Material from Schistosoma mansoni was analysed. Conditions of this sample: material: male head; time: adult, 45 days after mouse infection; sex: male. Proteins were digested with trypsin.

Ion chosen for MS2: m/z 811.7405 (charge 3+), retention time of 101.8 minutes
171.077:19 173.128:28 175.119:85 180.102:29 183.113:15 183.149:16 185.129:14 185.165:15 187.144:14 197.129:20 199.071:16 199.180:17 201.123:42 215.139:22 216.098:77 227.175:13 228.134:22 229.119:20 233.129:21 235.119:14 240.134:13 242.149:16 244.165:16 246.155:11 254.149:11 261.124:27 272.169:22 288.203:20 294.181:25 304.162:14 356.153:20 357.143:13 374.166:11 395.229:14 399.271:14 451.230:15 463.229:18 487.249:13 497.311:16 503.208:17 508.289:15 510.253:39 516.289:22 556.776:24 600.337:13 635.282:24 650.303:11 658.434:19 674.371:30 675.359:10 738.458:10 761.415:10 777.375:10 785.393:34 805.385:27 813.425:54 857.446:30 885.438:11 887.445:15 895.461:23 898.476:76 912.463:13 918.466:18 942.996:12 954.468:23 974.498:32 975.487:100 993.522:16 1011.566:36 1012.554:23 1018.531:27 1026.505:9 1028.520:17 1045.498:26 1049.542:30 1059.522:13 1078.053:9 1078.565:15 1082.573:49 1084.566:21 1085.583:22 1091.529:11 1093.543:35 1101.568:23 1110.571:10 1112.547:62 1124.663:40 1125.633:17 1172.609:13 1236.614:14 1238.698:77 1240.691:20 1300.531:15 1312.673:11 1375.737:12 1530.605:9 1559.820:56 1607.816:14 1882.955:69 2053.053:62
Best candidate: TNTGITIIRDETM(ox)NPHIDTFK
Reliability: good, 90%
PTMs: oxidation on M13; Molecular formula: C104H169N29O36S; Monoisotopic mass: 2432.2006 Da; Precursor mass error: -0.4 ppm; Matched intensity: 18%; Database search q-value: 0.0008; Observed mass: 2432.200 Da
Annotated peaks:
- 294.181: y2+
- 395.229: y3+
- 510.253: y4+
- 857.446: y7+
- 216.098: b2+
- 374.166: b4+
- 487.249: b5+
- 1085.583: b10+
- 954.468: y8-NH3+
- 1882.955: y16-CH4SO+
- 2053.053: y18-CH4SO+
- 199.071: b2-NH3+
- 356.153: b4-H2O+
- 357.143: b4-NH3+